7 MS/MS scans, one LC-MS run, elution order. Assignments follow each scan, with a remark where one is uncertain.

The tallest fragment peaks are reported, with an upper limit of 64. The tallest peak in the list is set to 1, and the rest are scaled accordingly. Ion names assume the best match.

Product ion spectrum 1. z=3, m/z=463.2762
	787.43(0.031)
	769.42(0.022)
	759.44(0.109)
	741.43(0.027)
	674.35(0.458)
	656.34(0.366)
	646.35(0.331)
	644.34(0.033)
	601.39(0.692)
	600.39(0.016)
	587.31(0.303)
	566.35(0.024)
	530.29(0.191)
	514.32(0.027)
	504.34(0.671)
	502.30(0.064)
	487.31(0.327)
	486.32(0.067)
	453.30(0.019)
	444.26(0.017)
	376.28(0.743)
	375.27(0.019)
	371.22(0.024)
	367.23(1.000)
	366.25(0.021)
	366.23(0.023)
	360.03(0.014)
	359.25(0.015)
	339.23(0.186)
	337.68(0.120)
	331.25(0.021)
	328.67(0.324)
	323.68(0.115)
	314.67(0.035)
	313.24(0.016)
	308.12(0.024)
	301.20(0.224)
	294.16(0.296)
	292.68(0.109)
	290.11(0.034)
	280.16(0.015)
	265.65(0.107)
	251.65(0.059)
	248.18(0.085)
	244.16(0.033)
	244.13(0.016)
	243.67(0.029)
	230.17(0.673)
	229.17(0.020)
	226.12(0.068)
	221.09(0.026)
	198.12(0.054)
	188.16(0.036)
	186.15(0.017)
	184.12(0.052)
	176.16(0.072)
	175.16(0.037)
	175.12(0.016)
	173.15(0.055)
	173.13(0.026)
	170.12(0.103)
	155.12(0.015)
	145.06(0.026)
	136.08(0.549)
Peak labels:
- y1+, 376.28
- y2+, 504.34
- y3+, 601.39
- y3++, 301.20
- b1+, 367.23
- b1++, 184.12
- b2+, 530.29
- b2++, 265.65
- b3+, 587.31
- b3++, 294.16
- b4+, 674.35
- b4++, 337.68
- b5+, 787.43
- y1-NH3+, 359.25
- y2-H2O+, 486.32
- y2-NH3+, 487.31
- y2-NH3++, 244.16
- y3-NH3++, 292.68
- b4-H2O+, 656.34
- b4-H2O++, 328.67
- b5-H2O+, 769.42
- a1+, 339.23
- a2+, 502.30
- a4+, 646.35
- a5+, 759.44
- int GS, 145.06
- int PQ-CO, 198.12
- int YG, 221.09
- int PQ, 226.12
- int YGS-H2O, 290.11
- int YGS, 308.12
- Imm-Y, 136.08
- tag ion, 230.17
Sequence: [TMT6plex]-HYGSLPQK[TMT6plex], probability 0.99

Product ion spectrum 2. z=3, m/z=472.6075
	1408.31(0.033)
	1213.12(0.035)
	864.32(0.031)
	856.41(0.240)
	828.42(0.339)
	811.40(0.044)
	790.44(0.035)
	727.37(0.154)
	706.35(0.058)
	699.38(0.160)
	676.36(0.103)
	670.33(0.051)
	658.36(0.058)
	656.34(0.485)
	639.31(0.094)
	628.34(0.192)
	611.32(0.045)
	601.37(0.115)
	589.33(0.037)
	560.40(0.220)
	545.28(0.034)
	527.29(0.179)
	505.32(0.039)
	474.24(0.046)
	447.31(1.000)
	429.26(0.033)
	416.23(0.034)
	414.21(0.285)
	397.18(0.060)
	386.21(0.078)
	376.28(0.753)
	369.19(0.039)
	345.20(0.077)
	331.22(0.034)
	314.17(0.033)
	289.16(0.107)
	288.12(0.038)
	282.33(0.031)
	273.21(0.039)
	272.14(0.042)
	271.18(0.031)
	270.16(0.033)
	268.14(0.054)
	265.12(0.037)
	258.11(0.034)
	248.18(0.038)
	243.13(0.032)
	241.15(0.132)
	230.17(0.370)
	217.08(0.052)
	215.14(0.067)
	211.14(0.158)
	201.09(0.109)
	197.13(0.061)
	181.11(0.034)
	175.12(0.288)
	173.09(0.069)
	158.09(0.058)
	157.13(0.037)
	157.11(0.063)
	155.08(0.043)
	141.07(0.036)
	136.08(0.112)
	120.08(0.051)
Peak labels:
- y1+, 376.28
- y2+, 447.31
- y3+, 560.40
- b3+, 414.21
- b4+, 527.29
- b5+, 656.34
- b6+, 727.37
- b7+, 856.41
- b2-NH3+, 268.14
- b3-NH3+, 397.18
- b5-NH3+, 639.31
- a3+, 386.21
- a5+, 628.34
- a6+, 699.38
- a7+, 828.42
- int EA-CO, 173.09
- int EA, 201.09
- int EL-CO, 215.14
- int EL, 243.13
- int QE, 258.11
- int LEA, 314.17
- tag ion, 230.17
Sequence: RQELEAELAK[TMT6plex], probability 0.99

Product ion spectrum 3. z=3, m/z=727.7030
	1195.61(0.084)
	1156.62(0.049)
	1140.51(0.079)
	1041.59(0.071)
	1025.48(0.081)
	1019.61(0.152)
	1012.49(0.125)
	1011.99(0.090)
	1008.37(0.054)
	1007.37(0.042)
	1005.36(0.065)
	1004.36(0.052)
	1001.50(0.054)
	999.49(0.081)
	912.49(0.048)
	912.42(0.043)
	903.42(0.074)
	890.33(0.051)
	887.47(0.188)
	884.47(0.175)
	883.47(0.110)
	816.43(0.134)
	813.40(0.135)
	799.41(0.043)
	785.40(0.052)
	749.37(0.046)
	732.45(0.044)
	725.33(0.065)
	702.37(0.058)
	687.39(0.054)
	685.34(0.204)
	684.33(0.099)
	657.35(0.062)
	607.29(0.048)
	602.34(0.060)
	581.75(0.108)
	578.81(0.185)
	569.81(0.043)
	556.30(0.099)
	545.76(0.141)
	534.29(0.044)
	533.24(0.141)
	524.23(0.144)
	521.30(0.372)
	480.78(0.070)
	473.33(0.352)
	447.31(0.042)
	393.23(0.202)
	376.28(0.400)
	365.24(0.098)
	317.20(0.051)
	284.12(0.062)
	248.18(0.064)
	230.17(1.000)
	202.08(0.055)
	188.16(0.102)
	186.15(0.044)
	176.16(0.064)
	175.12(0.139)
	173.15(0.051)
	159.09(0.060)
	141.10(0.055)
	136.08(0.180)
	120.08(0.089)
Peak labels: none made
Sequence: no peptide assigned

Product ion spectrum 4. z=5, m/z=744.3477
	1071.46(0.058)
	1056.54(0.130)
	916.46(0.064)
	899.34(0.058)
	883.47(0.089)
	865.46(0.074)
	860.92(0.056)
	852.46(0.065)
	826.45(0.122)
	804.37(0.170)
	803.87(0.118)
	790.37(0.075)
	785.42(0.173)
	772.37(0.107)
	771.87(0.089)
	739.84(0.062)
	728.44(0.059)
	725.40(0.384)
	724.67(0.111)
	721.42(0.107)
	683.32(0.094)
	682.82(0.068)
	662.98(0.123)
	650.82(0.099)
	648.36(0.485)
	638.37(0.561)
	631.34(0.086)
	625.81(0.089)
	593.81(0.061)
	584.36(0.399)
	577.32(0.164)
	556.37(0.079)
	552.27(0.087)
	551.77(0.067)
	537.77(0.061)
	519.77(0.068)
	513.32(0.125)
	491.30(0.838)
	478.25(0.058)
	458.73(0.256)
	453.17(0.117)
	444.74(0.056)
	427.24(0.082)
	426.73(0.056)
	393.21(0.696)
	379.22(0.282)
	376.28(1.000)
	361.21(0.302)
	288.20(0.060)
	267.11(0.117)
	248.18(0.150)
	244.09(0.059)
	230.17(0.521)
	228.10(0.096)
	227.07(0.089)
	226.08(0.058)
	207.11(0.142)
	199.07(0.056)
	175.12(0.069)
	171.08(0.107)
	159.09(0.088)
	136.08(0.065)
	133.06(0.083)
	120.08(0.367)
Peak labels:
- y1+, 376.28
- y2+, 491.30
- y3+, 638.37
- y4+, 725.40
- y5+, 826.45
- y6+, 883.47
- b2+, 478.25
- b3+, 577.32
- b4+, 648.36
- b5+, 785.42
- b5++, 393.21
- b6+, 916.46
- b6++, 458.73
- b7++, 551.77
- b9++, 682.82
- b10++, 739.84
- b14+++, 662.98
- y6-H2O+, 865.46
- b3-CH4SO+, 513.32
- b4-CH4SO+, 584.36
- b5-CH4SO+, 721.42
- b6-CH4SO+, 852.46
- int NQ[Deamidated], 244.09
- int HE, 267.11
- int HEAD, 453.17
- Imm-F, 120.08
- Imm-W, 159.09
- tag ion, 230.17
- b7++ M+1, 552.27
- b9++ M+1, 683.32
Sequence: [TMT6plex]-M[Oxidation]TVAHMWFDNQ[Deamidated]IHEADTTEDQSGTSFDK[TMT6plex] isolated at M+1, probability 0.35 or [TMT6plex]-M[Oxidation]TVAHMWFDNQIHEADTTEDQ[Deamidated]SGTSFDK[TMT6plex] isolated at M+1, probability 0.20 or [TMT6plex]-M[Oxidation]TVAHMWFDN[Deamidated]QIHEADTTEDQSGTSFDK[TMT6plex] isolated at M+1, probability 0.15 or [TMT6plex]-M[Oxidation]TVAHMWFDNQIHEADTTEDQSGTSFDK[TMT6plex] isolated at M+2, probability 0.15

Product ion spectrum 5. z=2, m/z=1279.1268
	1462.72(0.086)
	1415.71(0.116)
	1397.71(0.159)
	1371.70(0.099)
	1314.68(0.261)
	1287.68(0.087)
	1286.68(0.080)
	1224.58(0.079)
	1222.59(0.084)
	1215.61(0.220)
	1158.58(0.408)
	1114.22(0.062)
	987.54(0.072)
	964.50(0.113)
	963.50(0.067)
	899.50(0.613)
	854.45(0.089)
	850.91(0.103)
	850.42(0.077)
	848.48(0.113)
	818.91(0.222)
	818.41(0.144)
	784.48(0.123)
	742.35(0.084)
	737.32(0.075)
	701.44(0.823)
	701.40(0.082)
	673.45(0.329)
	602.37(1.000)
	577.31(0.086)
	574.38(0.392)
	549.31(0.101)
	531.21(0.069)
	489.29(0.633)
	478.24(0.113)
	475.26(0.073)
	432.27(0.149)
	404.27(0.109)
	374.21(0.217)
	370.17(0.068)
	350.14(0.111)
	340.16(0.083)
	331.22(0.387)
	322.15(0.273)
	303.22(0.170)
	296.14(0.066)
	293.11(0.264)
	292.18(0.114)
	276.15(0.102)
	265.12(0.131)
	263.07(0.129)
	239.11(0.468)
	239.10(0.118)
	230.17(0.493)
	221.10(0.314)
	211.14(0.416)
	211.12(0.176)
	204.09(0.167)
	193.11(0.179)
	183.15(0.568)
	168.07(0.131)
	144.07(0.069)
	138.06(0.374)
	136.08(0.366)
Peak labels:
- y2+, 239.10
- y4+, 531.21
- b1+, 331.22
- b2+, 432.27
- b3+, 489.29
- b4+, 602.37
- b5+, 701.44
- b6+, 848.48
- b7+, 963.50
- b10+, 1222.59
- y3-H2O+, 350.14
- b6-CH4SO+, 784.48
- b7-CH4SO+, 899.50
- b10-CH4SO+, 1158.58
- b11-CH4SO+, 1215.61
- b12-CH4SO+, 1314.68
- b15-H2O++, 850.42
- a1+, 303.22
- a2+, 404.27
- a4+, 574.38
- a5+, 673.45
- int THT-H2O, 322.15
- int THT, 340.16
- int PIY, 374.21
- Imm-Y, 136.08
- tag ion, 230.17
- b15-H2O++ M+1, 850.91
Sequence: [TMT6plex]-TTGIVM[Oxidation]DSGDGVTHTVPIYEGY, probability 0.75

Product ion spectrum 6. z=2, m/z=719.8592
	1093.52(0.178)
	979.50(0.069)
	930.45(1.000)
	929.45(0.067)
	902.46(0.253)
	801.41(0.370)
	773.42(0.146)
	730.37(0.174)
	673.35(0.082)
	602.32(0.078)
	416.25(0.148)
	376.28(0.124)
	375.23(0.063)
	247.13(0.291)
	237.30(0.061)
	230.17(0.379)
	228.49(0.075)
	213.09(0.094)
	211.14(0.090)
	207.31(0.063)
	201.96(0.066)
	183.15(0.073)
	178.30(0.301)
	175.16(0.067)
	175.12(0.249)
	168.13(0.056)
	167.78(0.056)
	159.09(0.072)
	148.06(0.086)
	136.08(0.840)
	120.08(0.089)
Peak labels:
- y1+, 148.06
- y2+, 247.13
- b1+, 416.25
- b3+, 602.32
- b4+, 673.35
- b5+, 730.37
- b6+, 801.41
- b7+, 930.45
- b8+, 1093.52
- a6+, 773.42
- a7+, 902.46
- Imm-Y, 136.08
- Imm-W, 159.09
- tag ion, 230.17
Sequence: [TMT6plex]-WGEAGAEYVVE, probability 0.99

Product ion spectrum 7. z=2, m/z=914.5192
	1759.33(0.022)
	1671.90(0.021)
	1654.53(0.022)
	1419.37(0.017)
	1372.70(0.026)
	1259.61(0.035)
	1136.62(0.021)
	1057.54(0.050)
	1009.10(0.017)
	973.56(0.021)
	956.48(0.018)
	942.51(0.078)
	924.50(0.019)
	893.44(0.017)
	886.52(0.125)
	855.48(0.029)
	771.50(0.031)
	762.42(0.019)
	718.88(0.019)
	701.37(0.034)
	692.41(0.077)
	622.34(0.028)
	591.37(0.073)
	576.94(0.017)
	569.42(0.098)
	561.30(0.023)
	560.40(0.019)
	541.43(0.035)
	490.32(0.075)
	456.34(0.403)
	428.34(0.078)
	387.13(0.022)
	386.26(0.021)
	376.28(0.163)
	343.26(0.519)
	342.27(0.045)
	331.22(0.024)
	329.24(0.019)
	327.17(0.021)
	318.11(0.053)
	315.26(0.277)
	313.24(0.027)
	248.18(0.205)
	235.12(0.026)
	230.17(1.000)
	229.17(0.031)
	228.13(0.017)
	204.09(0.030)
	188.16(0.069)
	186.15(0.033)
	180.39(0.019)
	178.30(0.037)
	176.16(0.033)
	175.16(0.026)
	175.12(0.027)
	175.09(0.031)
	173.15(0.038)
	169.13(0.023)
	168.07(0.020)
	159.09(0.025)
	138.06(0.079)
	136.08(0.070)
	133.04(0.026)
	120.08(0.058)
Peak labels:
- y1+, 376.28
- y2+, 490.32
- y3+, 591.37
- y4+, 692.41
- y5+, 855.48
- y6+, 942.51
- y7+, 1057.54
- y8+, 1259.61
- y9+, 1372.70
- b1+, 343.26
- b2+, 456.34
- b3+, 569.42
- b4+, 771.50
- b5+, 886.52
- b6+, 973.56
- b7+, 1136.62
- y6-H2O+, 924.50
- a1+, 315.26
- a2+, 428.34
- a3+, 541.43
- int W[Oxidation]D, 318.11
- Imm-Y, 136.08
- Imm-W, 159.09
- tag ion, 230.17
Sequence: [TMT6plex]-LIIW[Oxidation]DSYTTNK[TMT6plex], probability 0.90

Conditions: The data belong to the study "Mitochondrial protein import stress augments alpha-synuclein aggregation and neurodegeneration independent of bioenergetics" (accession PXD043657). Sample from Mus musculus. The sample: material: spinal cord, Triton X-100 insoluble fraction; extract: 0.5% Triton X-100 insoluble fraction. Protein cleavage by trypsin. Spectra were acquired on Orbitrap Fusion Lumos.